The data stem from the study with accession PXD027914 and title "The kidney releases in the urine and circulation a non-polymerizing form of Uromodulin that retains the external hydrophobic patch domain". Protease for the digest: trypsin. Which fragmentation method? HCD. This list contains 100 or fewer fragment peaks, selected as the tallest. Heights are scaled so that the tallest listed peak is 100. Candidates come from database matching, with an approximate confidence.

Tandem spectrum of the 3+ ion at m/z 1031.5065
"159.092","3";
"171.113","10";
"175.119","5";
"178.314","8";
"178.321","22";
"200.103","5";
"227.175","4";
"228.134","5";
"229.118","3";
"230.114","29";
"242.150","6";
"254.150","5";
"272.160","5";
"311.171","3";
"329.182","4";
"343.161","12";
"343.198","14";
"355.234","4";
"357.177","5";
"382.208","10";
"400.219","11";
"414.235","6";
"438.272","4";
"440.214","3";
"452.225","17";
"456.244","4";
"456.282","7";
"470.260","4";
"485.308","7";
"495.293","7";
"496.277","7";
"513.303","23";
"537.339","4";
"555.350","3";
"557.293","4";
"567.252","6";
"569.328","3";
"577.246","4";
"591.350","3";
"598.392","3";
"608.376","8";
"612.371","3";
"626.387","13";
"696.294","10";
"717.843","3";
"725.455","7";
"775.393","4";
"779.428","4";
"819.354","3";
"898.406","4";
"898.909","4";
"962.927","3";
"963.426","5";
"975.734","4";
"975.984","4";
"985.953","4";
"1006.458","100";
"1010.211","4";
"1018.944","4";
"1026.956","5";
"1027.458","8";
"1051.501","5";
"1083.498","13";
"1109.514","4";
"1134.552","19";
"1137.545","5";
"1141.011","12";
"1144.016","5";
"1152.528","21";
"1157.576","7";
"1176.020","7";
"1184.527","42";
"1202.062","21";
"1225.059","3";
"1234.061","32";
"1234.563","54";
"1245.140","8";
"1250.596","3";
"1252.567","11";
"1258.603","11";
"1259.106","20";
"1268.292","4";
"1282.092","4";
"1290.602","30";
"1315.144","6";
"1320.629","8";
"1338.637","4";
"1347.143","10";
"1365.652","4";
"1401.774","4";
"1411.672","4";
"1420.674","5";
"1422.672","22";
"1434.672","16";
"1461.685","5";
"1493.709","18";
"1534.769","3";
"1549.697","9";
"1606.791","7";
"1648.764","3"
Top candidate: AVTQLLVSDLQEM[Oxidation]VDNWKPNVEDNYR (confidence 0.99)
Modifications: oxidation on M13
Elemental formula: C134H210N36O46S
Calculated mass: 3091.4921 Da
Matched intensity: 76%
Bond coverage: 21 of 25
Observed mass: 3091.498 Da
Peak assignments:
m/z 175.119: y1
m/z 452.225: y3
m/z 567.252: y4
m/z 696.294: y5
m/z 1006.458: y8
m/z 1134.552: y9
m/z 1320.629: y10
m/z 1434.672: y11
m/z 717.843: y11++
m/z 1549.697: y12
m/z 1648.764: y13
m/z 898.406: y14++
m/z 962.927: y15++
m/z 1026.956: y16++
m/z 1083.498: y17++
m/z 1141.011: y18++
m/z 1184.527: y19++
m/z 1234.061: y20++
m/z 1290.602: y21++
m/z 1347.143: y22++
m/z 1461.685: y24++
m/z 171.113: b2
m/z 272.160: b3
m/z 400.219: b4
m/z 513.303: b5
m/z 626.387: b6
m/z 725.455: b7
m/z 1051.501: y17-CH4SO++
m/z 1152.528: y19-CH4SO++
m/z 1176.020: y19-NH3++
m/z 1202.062: y20-CH4SO++
m/z 1225.059: y20-H2O++
m/z 1258.603: y21-CH4SO++
m/z 1282.092: y21-NH3++
m/z 1315.144: y22-CH4SO++
m/z 1338.637: y22-NH3++
m/z 254.150: b3-H2O
m/z 382.208: b4-H2O
m/z 495.293: b5-H2O
m/z 496.277: b5-NH3
m/z 608.376: b6-H2O
m/z 485.308: a5
m/z 598.392: a6
m/z 227.175: int. LL
m/z 229.118: int. DL
m/z 230.114: int. TQ
m/z 242.150: int. QL
m/z 311.171: int. PNV
m/z 329.182: int. VTQ
m/z 343.161: int. NVE
m/z 343.198: int. TQL
m/z 355.234: int. QLL
m/z 357.177: int. DLQ
m/z 440.214: int. PNVE
m/z 456.282: int. TQLL
m/z 159.092: imm. W
m/z 898.909: y14++ 13C
m/z 963.426: y15++ 13C
m/z 1027.458: y16++ 13C
m/z 1234.563: y20++ 13C
m/z 1259.106: y21-CH4SO++ 13C